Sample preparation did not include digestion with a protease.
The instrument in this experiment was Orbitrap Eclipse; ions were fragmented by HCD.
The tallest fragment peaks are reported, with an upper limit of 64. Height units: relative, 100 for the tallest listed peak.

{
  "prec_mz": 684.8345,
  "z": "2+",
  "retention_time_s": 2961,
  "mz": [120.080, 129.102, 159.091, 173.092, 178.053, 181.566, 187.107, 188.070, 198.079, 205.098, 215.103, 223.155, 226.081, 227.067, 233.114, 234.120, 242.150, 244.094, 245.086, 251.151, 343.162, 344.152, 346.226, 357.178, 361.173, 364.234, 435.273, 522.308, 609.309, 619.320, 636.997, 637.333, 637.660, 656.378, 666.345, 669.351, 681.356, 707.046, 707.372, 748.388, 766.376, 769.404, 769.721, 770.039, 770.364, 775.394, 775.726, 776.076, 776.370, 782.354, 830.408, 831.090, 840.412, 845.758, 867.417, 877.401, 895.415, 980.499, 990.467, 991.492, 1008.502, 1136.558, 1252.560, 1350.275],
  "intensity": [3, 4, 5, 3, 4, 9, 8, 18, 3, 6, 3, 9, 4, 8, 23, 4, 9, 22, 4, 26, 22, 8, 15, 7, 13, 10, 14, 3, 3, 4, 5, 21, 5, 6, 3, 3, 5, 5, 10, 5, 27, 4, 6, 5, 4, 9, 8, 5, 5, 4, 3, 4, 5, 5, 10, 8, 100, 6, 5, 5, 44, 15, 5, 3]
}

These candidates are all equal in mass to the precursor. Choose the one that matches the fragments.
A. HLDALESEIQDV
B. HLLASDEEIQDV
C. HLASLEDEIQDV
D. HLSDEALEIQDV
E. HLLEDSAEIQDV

Choose B, HLLASDEEIQDV.

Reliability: 99%
Marked peaks:
233.114 → y2
361.173 → y3
251.151 → b2
364.234 → b3
435.273 → b4
522.308 → b5
637.333 → b6
766.376 → b7
895.415 → b8
1008.502 → b9
1136.558 → b10
215.103 → y2-H2O
343.162 → y3-H2O
346.226 → b3-H2O
619.320 → b6-H2O
877.401 → b8-H2O
223.155 → a2
867.417 → a8
242.150 → internal-IQ
244.094 → internal-QD
357.178 → internal-IQD